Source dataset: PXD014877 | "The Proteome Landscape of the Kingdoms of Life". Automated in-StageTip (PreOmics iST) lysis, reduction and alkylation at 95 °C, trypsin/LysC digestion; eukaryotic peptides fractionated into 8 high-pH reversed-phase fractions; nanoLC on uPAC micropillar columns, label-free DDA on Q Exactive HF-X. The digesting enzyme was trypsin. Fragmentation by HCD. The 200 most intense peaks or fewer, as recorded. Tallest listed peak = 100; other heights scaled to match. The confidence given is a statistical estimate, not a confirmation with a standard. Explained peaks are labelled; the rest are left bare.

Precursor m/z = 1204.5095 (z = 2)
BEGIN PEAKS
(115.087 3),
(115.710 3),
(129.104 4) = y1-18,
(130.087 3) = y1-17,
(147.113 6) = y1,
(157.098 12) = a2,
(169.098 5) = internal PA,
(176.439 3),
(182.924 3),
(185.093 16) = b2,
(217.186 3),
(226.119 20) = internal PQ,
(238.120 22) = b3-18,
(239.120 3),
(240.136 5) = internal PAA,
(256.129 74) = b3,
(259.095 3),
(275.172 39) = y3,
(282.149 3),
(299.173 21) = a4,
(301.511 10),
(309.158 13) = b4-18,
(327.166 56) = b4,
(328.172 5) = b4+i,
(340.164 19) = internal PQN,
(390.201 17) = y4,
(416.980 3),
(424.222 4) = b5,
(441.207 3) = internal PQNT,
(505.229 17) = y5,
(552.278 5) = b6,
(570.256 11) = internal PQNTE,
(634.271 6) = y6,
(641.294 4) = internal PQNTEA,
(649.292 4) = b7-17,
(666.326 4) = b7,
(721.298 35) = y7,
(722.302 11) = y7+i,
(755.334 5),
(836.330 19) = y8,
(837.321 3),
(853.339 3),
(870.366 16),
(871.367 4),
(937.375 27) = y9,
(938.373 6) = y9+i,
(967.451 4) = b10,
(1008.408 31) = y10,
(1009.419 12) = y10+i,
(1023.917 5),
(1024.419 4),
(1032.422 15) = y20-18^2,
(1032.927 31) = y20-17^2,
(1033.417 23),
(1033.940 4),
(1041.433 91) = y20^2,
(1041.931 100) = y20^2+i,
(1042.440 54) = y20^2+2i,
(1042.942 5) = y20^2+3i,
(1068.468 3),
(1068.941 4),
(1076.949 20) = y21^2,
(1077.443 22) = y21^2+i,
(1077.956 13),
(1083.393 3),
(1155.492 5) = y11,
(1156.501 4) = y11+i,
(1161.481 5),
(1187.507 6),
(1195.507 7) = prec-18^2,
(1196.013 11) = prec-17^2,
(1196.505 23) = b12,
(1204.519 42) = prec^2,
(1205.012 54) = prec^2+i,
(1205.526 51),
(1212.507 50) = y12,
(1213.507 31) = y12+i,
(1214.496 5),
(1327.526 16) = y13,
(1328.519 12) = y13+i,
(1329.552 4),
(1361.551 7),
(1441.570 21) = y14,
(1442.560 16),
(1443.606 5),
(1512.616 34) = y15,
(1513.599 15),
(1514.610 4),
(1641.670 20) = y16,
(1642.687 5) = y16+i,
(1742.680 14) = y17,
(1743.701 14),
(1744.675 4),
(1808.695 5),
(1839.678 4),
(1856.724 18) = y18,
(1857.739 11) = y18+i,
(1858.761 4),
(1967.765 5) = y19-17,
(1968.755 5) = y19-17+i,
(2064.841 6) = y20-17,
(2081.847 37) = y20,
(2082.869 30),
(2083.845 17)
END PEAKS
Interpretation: SPAAPQNTEANDGFATDSEDDGAK
ID confidence: near certain
Other candidates: nothing close
Modified residues: none
Molecular formula: C97H146N28O44
Error: -0.1 ppm
Matched intensity: 80%
Bonds covered: 21 of 23
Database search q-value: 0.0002
Order not shown by the fragments: S1-P2, G22-A23